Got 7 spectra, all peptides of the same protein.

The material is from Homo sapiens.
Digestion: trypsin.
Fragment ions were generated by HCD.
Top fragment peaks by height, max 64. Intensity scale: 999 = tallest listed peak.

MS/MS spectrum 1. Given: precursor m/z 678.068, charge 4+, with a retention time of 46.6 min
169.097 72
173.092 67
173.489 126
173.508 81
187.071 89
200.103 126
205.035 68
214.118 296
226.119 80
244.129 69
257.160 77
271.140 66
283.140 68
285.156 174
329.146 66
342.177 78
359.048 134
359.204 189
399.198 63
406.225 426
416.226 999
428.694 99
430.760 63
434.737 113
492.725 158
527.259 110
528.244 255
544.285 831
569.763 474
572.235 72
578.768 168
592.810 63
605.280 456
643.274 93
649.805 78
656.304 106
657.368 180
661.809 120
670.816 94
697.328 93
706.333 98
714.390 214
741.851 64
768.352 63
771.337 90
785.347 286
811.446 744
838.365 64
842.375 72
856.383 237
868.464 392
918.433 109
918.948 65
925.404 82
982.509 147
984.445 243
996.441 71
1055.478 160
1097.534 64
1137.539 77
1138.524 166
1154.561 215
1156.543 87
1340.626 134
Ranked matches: {"AAAAGGEQEAQATAAAGEGDNGPGLQGPSR": "near certain, 99%"}
Labelled peaks: {"internal AT": 173.092, "internal GE": 187.071, "y4-NH3++": 200.103, "b3+": 214.118, "internal ATA-H2O": 226.119, "internal ATA": 244.129, "a4+": 257.160, "internal AQA": 271.140, "internal QGP": 283.140, "b4+": 285.156, "internal QEA": 329.146, "b5+": 342.177, "y3+": 359.204, "b6+": 399.198, "y8++": 406.225, "y4+": 416.226, "y9++": 434.737, "y5-NH3+": 527.259, "b7+": 528.244, "y5+": 544.285, "b8+": 656.304, "y6+": 657.368, "y14-H2O++": 661.809, "y14++": 670.816, "y15-H2O++": 697.328, "y15++": 706.333, "y7+": 714.390, "y16++": 741.851, "b9+": 785.347, "y8+": 811.446, "b10-H2O+": 838.365, "b10+": 856.383, "y9+": 868.464, "y20-H2O++": 918.433, "y10+": 982.509, "b11+": 984.445, "b12+": 1055.478, "y11+": 1097.534, "y12-NH3+": 1137.539, "b13-H2O+": 1138.524, "y12+": 1154.561, "y14+": 1340.626}

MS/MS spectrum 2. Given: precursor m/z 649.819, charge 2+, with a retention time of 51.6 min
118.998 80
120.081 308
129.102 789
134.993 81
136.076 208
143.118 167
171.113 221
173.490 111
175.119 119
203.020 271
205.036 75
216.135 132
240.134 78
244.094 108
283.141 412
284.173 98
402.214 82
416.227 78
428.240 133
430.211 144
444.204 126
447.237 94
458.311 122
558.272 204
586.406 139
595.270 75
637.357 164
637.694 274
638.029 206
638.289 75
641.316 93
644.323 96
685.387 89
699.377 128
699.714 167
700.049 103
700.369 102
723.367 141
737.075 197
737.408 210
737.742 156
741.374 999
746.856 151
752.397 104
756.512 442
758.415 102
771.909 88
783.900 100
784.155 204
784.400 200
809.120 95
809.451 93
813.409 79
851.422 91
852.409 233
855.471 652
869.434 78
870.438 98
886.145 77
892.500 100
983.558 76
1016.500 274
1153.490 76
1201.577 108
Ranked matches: {"PGQFQPSLC(cam)HK": "near certain, 99%"}
Labelled peaks: {"Imm-F": 120.081, "y1-H2O+": 129.102, "b3+": 283.141, "y2+": 284.173, "a4+": 402.214, "b4+": 430.211, "y3+": 444.204, "b5+": 558.272, "internal PSLC(cam)H": 595.270, "y5+": 644.323, "y6-H2O+": 723.367, "y6+": 741.374, "y7-H2O+": 851.422, "y7-NH3+": 852.409, "y7+": 869.434, "y8+": 1016.500, "y10+": 1201.577}

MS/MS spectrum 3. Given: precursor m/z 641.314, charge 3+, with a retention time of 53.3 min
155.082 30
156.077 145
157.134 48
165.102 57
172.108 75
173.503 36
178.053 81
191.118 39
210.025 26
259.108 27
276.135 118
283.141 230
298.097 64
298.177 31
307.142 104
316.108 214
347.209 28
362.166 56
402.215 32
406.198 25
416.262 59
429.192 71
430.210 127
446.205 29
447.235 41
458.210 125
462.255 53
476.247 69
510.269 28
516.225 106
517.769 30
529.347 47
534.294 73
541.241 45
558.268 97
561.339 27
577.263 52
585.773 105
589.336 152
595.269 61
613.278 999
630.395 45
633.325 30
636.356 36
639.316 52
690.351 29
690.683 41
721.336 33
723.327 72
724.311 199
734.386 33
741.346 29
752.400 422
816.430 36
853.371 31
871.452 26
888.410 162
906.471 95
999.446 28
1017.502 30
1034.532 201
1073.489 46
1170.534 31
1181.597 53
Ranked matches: {"FAKEIYPGQFQPSLC(cam)H": "near certain, 99%"}
Labelled peaks: {"internal PG": 155.082, "y1+": 156.077, "b3-H2O++": 165.102, "a2+": 191.118, "internal QF": 276.135, "internal PGQ": 283.141, "y2-H2O+": 298.097, "internal PSL": 298.177, "y5++": 307.142, "y2+": 316.108, "b3+": 347.209, "y6-H2O++": 362.166, "internal EIY": 406.198, "y3+": 429.192, "internal PGQF": 430.210, "internal YPGQ": 446.205, "internal PSLC(cam)": 458.210, "b4+": 476.247, "y4+": 516.225, "b9++": 517.769, "internal KEIY": 534.294, "internal PGQFQ": 558.268, "a5+": 561.339, "y10-NH3++": 577.263, "y10++": 585.773, "b5+": 589.336, "y5-H2O+": 595.269, "y5+": 613.278, "y6-H2O+": 723.327, "y6-NH3+": 724.311, "b6-H2O+": 734.386, "b6+": 752.400, "y7+": 888.410, "b8+": 906.471, "y8-NH3+": 999.446, "b9-NH3+": 1017.502, "b9+": 1034.532, "y9+": 1073.489, "y10+": 1170.534, "b10+": 1181.597}

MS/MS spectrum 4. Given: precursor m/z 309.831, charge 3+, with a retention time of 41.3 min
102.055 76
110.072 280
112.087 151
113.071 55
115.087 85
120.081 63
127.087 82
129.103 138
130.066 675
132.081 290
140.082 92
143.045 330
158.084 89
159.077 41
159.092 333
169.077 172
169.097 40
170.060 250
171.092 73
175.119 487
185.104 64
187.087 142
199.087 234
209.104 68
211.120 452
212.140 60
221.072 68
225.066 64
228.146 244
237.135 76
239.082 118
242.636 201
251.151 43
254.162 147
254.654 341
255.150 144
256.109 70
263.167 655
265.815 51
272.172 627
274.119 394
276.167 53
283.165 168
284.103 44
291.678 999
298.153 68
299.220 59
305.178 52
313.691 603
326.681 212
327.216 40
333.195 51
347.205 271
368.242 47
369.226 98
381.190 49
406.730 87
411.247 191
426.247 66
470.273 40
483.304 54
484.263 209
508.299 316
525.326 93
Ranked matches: {"DWTPRPR": "near certain, 99%"}
Labelled peaks: {"Imm-R-NH3": 112.087, "Imm-W": 159.092, "y1+": 175.119, "y2-H2O+": 254.162, "y4-NH3++": 254.654, "y4++": 263.167, "y2+": 272.172, "a2+": 274.119, "b2-H2O+": 284.103, "y5-NH3++": 305.178, "y5++": 313.691, "y6++": 406.730, "y3-NH3+": 411.247, "y4-NH3+": 508.299, "y4+": 525.326}

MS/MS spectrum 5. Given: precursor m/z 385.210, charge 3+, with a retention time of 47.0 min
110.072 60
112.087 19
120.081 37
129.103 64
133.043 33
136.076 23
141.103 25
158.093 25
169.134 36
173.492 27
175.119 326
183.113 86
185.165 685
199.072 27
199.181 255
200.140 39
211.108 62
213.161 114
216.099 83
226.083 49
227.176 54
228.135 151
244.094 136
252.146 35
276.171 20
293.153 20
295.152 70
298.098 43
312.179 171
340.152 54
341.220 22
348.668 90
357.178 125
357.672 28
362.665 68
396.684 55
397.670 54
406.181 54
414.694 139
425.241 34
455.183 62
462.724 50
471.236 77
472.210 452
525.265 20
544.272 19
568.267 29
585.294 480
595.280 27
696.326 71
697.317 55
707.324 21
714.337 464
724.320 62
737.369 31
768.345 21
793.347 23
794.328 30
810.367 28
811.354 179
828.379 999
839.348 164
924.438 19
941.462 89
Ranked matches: {"VIINELC(cam)HR": "near certain, 99%"}
Labelled peaks: {"Imm-H": 110.072, "Imm-R-NH3": 112.087, "Imm-C(cam)": 133.043, "y1-NH3+": 158.093, "y1+": 175.119, "a2+": 185.165, "internal II-CO": 199.181, "internal IN-CO": 200.140, "b2+": 213.161, "internal NE-CO": 216.099, "internal NE-H2O": 226.083, "internal II": 227.176, "internal IN": 228.135, "internal NE": 244.094, "y4++": 293.153, "y2-NH3+": 295.152, "internal C(cam)H": 298.098, "y2+": 312.179, "internal IIN": 341.220, "y5-H2O++": 348.668, "internal INE": 357.178, "y5++": 357.672, "y6-NH3++": 406.181, "y6++": 414.694, "y3-NH3+": 455.183, "y7-NH3++": 462.724, "y7++": 471.236, "y3+": 472.210, "y4-NH3+": 568.267, "y4+": 585.294, "y5-H2O+": 696.326, "y5-NH3+": 697.317, "y5+": 714.337, "y6-H2O+": 810.367, "y6-NH3+": 811.354, "y6+": 828.379, "y7-NH3+": 924.438, "y7+": 941.462}

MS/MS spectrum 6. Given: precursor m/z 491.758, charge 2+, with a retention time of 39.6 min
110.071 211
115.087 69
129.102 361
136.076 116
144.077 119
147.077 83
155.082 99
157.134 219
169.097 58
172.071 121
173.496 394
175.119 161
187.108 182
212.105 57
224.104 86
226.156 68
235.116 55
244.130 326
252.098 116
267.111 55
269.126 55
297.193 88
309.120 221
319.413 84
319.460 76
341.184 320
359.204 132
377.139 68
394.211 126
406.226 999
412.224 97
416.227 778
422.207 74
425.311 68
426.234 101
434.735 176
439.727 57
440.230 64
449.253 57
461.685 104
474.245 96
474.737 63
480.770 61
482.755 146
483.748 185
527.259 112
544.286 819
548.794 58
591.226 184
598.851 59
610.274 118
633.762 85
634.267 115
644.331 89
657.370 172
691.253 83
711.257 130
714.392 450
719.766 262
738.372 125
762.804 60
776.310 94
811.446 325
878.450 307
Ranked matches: {"NGPGLQGPSR": "near certain, 99%"}
Labelled peaks: {"a2+": 144.077, "internal GP": 155.082, "b2+": 172.071, "y1+": 175.119, "internal GPG": 212.105, "b3-NH3+": 252.098, "b3+": 269.126, "b4-NH3+": 309.120, "y3+": 359.204, "y8++": 406.226, "y4+": 416.227, "b5-NH3+": 422.207, "y9++": 434.735, "prec-H2O++": 482.755, "y5-NH3+": 527.259, "y5+": 544.286, "y6+": 657.370, "y7+": 714.392, "y8+": 811.446}

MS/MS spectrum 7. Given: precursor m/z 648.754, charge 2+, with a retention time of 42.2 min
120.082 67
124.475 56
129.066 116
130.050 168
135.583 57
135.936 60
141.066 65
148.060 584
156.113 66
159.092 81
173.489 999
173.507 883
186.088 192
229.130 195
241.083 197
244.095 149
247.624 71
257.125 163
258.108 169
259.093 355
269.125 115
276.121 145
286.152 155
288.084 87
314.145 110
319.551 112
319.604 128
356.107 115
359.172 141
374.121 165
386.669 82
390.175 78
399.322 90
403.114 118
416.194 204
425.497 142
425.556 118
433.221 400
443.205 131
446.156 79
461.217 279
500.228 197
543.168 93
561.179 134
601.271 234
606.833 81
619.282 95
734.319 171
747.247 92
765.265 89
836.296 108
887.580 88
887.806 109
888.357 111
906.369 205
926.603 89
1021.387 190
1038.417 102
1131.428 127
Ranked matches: {"AGGAGFGTDGDDQE": "near certain, 99%"}
Labelled peaks: {"Imm-F": 120.082, "b2+": 129.066, "y1-H2O+": 130.050, "y1+": 148.060, "b3+": 186.088, "a4+": 229.130, "internal DQ": 244.095, "b4+": 257.125, "y2-H2O+": 258.108, "y2-NH3+": 259.093, "y2+": 276.121, "a5+": 286.152, "internal DGD": 288.084, "b5+": 314.145, "y3-NH3+": 374.121, "internal DGDD": 403.114, "a6+": 433.221, "b6-H2O+": 443.205, "b6+": 461.217, "b7-H2O+": 500.228, "b8-H2O+": 601.271, "b8+": 619.282, "b9+": 734.319, "y8+": 836.296, "b11-H2O+": 888.357, "b11+": 906.369, "b12+": 1021.387, "b13-H2O+": 1131.428}

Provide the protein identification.
NAD-dependent protein deacetylase sirtuin-1 (SIRT1, Q96EB6).

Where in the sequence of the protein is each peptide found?
AAAAGGEQEAQATAAAGEGDNGPGLQGPSR (83-112), NGPGLQGPSR (103-112), DWTPRPR (175-181), FAKEIYPGQFQPSLCH (312-327), PGQFQPSLCHK (318-328), VIINELCHR (484-492), AGGAGFGTDGDDQE (712-725).

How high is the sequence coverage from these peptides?
Covered: 77 of 747 residues = 10%.